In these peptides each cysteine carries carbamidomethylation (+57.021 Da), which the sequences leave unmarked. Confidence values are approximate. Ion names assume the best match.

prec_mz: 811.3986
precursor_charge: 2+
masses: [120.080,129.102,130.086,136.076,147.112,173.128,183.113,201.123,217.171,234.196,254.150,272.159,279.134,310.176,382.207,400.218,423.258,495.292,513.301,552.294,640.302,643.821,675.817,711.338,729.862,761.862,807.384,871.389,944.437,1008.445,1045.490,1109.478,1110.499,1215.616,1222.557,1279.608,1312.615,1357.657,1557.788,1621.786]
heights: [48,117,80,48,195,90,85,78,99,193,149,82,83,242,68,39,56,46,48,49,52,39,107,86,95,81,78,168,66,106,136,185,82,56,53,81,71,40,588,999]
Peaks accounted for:
147.112	y1 +K
310.176	y2 +Y
423.258	y3 +L
552.294	y4 +E
871.389	y7 +GM(+15.99)D
1008.445	y8 +H
1109.478	y9 +T
1279.608	y11 +GI
640.302	y11²⁺
675.817	y12²⁺ +A
711.338	y13²⁺ +A
761.862	y14²⁺ +T
201.123	b2 +VT
272.159	b3 +A
400.218	b5 +AG
513.301	b6 +I
1312.615	b13
129.102	y1-H2O
130.086	y1-NH3
807.384	y7-CH4SO
1045.490	y9-CH4SO
643.821	y12-CH4SO²⁺
729.862	y14-CH4SO²⁺
183.113	b2-H2O
254.150	b3-H2O
382.207	b5-H2O
495.292	b6-H2O
173.128	a2
1621.786	prec
136.076	imm Y
Possible peptides:
1) VTAAGITHGM(+15.99)DELYK (confidence 99%)
Modifications: oxidation on M10
Elemental formula: C70H112N18O24S
Monoisotopic mass: 1620.7818 Da
Share of listed intensity explained: 74%
Bonds covered: 12 of 14
Source protein: Green fluorescent protein (GFP, P42212)
Organism: Aequorea victoria
Precursor neutral mass: 1620.783 Da
Peptide ends: one end was not made by the enzyme

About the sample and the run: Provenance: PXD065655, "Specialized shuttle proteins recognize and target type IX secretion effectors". Material from Flavobacterium johnsoniae was analysed. Recorded for this sample: strain: CJ1827 (streptomycin-resistant derivative of ATCC 17061); material: cell lysate; medium: Casitone Yeast Extract (CYE); extract: anti-GFP co-immunoprecipitation after DSSO cross-linking. Digestion protease: trypsin. Acquired on Q Exactive Plus. Note that fragments of known charge are reported as if singly charged.